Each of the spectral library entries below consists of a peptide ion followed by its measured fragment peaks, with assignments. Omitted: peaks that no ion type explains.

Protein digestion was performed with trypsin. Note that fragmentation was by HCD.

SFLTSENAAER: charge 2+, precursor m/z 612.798
175.12:43 "y1",
207.11:100 "a2",
235.11:59 "b2",
348.19:8 "b3",
560.28:17 "y5",
689.33:18 "y6",
776.36:66 "y7",
877.40:99 "y8",
990.49:52 "y9"
ID confidence: firm, 99%